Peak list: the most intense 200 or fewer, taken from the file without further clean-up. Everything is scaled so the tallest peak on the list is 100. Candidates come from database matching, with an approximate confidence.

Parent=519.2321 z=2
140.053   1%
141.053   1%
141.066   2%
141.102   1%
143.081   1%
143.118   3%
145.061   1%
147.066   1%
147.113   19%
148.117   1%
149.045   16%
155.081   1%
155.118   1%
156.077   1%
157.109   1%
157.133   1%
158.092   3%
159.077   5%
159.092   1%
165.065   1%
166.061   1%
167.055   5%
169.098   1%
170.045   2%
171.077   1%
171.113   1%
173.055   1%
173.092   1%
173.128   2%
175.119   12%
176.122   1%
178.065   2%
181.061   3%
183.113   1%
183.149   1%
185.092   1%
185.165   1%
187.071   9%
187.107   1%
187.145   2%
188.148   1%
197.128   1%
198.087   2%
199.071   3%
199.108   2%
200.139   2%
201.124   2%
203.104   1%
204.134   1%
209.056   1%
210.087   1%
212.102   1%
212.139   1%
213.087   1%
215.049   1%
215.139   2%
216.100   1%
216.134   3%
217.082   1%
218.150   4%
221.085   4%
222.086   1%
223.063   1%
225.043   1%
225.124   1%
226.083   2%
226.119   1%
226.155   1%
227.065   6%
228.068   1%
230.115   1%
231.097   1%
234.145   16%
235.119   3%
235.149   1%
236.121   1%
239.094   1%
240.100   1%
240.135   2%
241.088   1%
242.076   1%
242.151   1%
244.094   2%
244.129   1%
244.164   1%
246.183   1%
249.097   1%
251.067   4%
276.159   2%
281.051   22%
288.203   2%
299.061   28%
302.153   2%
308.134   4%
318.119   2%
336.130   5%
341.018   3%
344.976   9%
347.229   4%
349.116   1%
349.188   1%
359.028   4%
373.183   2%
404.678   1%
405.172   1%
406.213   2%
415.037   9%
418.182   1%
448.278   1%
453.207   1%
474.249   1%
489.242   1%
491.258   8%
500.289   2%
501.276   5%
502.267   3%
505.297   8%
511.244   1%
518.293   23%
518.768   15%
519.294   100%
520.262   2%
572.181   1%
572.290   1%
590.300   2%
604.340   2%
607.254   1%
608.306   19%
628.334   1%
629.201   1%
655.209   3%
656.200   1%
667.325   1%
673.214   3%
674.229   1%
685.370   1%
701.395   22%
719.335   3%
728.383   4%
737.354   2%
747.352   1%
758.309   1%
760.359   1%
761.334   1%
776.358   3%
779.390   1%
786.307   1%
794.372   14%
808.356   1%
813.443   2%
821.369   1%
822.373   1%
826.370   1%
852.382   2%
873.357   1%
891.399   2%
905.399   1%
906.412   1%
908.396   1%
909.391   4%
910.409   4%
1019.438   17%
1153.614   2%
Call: QDGECGTLSK
Certainty: very strong
Mods: none
Chemical formula: C40H68N12O18S
Precursor mass error: +0.1 ppm
Explained intensity: 20%
Protein match: Filaggrin-2 (FLG2, Q5D862)
Residues: 21-30
Neutral mass: 1036.450 Da
Residues whose order the peaks leave open: none
Peak identities:
147.11 → y1
608.31 → y6
234.15 → y2
794.37 → y8
505.30 → y5
227.07 → b2-NH3
909.39 → y9
347.23 → y3
673.21 → b7-H2O
216.13 → y2-H2O
776.36 → y8-H2O
719.34 → y7-H2O
226.08 → b2-H2O
737.35 → y7
590.30 → y6-H2O
891.40 → y9-H2O
244.09 → b2
216.10 → a2
148.12 → y1 isotope
448.28 → y4
786.31 → b8-H2O
235.15 → y2 isotope
572.18 → b6-H2O
228.07 → b2-NH3 isotope

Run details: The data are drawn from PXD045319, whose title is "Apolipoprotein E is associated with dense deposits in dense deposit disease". Sample source (organism): Homo sapiens. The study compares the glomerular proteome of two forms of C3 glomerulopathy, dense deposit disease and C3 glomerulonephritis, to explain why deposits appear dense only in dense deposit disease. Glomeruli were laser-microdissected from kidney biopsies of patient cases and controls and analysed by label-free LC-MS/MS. Sample conditions: material: laser-microdissected glomeruli (FFPE kidney biopsy); clinical group: C3 glomerulonephritis. The proteins underwent trypsin digestion.